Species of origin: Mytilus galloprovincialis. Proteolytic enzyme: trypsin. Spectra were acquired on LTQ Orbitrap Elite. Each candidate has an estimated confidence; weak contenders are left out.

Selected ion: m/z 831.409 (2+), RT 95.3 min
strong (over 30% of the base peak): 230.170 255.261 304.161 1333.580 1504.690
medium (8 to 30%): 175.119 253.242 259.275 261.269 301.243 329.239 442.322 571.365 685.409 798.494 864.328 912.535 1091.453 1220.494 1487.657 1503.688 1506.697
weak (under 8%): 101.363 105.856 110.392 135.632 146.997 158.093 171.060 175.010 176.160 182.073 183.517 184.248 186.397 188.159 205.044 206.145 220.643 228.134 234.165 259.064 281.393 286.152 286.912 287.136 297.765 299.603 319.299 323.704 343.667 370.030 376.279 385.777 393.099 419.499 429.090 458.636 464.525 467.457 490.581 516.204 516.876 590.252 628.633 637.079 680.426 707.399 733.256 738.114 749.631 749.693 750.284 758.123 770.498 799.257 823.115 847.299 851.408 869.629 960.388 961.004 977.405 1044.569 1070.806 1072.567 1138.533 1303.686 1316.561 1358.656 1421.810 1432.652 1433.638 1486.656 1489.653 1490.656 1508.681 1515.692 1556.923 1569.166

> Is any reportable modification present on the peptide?
Yes; a TMT 6/10/11-plex tag on the N-terminus and carbamidomethylation on C7.

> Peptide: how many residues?
12 residues.

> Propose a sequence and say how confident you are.
* (tmt)-VLENLNC(cam)GNDER, probability 99%

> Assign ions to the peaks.
tag ion: 230.170
y11: 1333.580
y2: 304.161
b4: 685.409
b1: 329.239
y9: 1091.453
a1: 301.243
b3: 571.365
y1: 175.119
y10: 1220.494
b5: 798.494
y7: 864.328
b2: 442.322
b6: 912.535
y8: 977.405
y7-NH3: 847.299
y11-NH3: 1316.561
a5: 770.498
b10: 1358.656
b7: 1072.567
y2-NH3: 287.136
y4-NH3: 516.204
y1-NH3: 158.093
y5: 590.252
y6-NH3: 733.256
a7: 1044.569
y2-H2O: 286.152
y8-NH3: 960.388
y6: 750.284